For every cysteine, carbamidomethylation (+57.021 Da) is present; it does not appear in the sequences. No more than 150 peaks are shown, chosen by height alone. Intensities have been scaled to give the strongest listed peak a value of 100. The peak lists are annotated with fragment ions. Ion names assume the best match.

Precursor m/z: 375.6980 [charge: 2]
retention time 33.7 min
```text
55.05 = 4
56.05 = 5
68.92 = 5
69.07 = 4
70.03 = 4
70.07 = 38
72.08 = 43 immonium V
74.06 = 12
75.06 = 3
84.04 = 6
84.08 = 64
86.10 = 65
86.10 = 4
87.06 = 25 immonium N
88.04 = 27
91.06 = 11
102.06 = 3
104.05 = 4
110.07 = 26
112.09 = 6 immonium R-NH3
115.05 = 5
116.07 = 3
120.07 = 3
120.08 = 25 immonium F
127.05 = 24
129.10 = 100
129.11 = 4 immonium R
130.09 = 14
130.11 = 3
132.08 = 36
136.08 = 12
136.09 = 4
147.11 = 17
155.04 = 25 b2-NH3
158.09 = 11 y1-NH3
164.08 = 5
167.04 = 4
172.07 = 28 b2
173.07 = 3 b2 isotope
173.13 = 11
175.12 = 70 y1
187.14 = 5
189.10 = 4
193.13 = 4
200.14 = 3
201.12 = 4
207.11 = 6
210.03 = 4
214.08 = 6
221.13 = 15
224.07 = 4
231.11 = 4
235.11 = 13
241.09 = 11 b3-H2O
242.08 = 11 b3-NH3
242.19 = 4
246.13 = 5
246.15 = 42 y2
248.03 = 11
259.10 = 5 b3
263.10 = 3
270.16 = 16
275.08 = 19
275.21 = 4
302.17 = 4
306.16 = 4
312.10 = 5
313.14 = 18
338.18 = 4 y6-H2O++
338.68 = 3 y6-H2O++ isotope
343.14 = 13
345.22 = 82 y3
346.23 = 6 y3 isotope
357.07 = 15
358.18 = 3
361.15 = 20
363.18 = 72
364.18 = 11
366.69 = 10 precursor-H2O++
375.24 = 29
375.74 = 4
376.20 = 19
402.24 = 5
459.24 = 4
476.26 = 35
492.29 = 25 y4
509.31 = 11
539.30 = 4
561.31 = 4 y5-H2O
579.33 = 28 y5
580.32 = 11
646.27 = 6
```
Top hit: GNSFVAR (99%)
Formula: C32H51N11O10
Precursor mass error: -0.8 ppm
Matched intensity: 33%
Bonds covered: 5 of 6
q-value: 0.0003
From protein: Viking, isoform A (vkg, Q9VMV5)
Taxon: Drosophila melanogaster

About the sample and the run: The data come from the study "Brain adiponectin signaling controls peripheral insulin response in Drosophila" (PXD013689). Sample: Drosophila melanogaster. The sample: material: whole larvae lysate; extract: anti-Myc immunoprecipitation. Digestion protease: trypsin. Spectra were acquired on Q Exactive.